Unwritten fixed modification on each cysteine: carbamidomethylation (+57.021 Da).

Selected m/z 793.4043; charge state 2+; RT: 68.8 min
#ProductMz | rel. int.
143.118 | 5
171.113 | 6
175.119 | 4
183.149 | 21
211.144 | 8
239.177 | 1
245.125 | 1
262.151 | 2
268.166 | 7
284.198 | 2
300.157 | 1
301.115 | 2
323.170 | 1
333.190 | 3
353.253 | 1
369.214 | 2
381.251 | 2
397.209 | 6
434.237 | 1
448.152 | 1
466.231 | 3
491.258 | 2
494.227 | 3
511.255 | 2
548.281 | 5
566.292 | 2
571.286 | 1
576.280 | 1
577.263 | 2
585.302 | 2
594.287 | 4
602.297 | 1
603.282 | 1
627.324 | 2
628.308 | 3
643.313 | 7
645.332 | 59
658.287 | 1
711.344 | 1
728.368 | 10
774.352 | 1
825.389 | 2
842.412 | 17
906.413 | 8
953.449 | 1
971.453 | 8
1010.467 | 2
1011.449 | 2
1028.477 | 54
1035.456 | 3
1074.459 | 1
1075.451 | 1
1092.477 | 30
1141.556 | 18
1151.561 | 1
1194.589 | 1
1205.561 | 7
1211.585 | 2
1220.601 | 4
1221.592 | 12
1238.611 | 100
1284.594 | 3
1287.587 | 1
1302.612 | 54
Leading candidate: GLIPLGENM[+15.9949]PGGTASR
Probability correct: 0.99
Chemical formula: C66H112N20O23S
Calculated mass: 1584.7930 Da
Intensity explained: 88%
Peak annotations: y13-CH4SO 1238.611, y7 645.332, y13 1302.612, y11-CH4SO 1028.477, y11 1092.477, internal IP-CO 183.149, y12-CH4SO 1141.556, y9-CH4SO 842.412, y8-CH4SO 728.368, y9 906.413, internal IP 211.144, y10-CH4SO 971.453, internal PLG 268.166, y12 1205.561, b2 171.113, internal PLGE 397.209, y6 548.281, a2 143.118, y1 175.119, y7-NH3 628.308, y10 1035.456, y3 333.190, y13-H2O 1284.594, y5 491.258, b3 284.198, internal GEN 301.115, y2 262.151, internal PLGEN 511.255, y7-H2O 627.324, b4 381.251, internal LGE 300.157, y11-NH3 1075.451, internal PLGENM[+15.9949] 658.287, y12 2+ 603.282, y12-CH4SO 2+ 571.286, y11-H2O 1074.459, internal GENM[+15.9949] 448.152, y2-NH3 245.125, y8-H2O 774.352, a4 353.253, y4 434.237

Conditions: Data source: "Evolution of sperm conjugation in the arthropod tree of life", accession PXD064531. Experimental condition: organism: Cuerna striata; material: spermatostyles (pooled from several males); extract: SDS-PAGE gel slice, in-gel tryptic digest; fraction: gel slice 2. Digestion protease: trypsin. Data acquired on Orbitrap Fusion Lumos.